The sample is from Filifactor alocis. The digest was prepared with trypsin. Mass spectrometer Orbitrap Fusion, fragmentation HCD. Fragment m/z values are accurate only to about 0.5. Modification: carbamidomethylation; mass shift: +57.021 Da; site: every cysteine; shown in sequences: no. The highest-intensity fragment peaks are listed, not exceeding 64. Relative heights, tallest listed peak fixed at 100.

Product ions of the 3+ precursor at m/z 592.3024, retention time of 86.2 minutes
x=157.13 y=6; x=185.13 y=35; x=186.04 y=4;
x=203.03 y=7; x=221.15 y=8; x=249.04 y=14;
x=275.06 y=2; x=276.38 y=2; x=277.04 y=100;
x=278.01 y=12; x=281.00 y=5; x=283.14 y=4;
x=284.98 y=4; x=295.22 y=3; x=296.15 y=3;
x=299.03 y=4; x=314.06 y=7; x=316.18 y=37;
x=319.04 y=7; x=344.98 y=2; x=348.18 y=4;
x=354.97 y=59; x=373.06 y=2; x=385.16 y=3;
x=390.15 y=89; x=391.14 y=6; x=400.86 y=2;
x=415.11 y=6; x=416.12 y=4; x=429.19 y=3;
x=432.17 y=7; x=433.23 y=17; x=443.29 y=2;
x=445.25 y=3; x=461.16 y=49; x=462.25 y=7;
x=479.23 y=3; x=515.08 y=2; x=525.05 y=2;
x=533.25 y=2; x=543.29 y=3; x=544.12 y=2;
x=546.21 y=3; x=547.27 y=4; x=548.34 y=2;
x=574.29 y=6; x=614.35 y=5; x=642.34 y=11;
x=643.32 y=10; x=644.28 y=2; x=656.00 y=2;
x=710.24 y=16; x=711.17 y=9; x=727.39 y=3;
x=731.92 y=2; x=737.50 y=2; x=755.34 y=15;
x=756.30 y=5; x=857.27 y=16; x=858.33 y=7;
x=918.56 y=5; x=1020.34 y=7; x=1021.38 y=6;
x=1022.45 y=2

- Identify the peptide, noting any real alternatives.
  KEDGLVLYFYDLGDK
Match confidence: confident

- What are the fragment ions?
    710.24 y6+
  857.27 y7+
  755.34 b7+
  642.34 b6+
  711.17 y6+ iso1
  432.17 y4+
  858.33 y7+ iso1
  319.04 y3+
  1020.34 y8+
  415.11 y4-NH3+
  756.30 b7+ iso1
  547.27 y5+
  429.19 y7++
  543.29 b5+
  533.25 b9++
  373.06 b3+

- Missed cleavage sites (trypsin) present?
  Uncut after K1; total 1.